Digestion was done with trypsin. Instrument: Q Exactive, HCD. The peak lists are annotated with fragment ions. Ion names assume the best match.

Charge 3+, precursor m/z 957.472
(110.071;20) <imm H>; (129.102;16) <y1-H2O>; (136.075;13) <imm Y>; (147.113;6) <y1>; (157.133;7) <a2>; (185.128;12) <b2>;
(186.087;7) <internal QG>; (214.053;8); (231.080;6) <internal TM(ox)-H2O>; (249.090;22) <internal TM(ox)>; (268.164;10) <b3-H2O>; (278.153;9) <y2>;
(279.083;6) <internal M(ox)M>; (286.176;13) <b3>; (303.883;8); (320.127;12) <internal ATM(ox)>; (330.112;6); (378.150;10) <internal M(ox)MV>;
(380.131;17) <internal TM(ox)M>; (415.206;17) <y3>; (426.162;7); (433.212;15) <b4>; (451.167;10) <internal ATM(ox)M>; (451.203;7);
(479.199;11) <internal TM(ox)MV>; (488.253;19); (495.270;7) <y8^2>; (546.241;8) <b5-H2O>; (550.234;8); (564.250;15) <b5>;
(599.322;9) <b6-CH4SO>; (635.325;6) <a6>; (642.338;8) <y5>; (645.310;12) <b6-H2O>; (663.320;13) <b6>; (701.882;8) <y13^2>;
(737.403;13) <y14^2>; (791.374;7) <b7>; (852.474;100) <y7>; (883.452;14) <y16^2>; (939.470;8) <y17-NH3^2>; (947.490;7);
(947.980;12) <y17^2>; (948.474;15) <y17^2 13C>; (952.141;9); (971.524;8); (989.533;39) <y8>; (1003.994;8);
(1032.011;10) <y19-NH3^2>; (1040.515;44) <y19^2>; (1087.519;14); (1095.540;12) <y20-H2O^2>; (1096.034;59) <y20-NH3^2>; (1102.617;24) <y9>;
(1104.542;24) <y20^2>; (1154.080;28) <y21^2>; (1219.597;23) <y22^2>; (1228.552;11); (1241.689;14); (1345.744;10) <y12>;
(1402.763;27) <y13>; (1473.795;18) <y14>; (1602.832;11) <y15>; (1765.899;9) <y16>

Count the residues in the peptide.
26 residues long.

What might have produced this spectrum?
- LATM(ox)MVQGQEYEAGGSVIHPLNLHMK - 0.98

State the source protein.
Prenylcysteine oxidase 1 (PCYOX1, Q9UHG3), residues 75 to 100.

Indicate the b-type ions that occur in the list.
b2, b3, b4, b5, b6 and b7.

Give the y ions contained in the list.
y1, y2, y3, y5, y7, y8, y9, y12, y13, y14, y15, y16, y17, y19, y20, y21 and y22.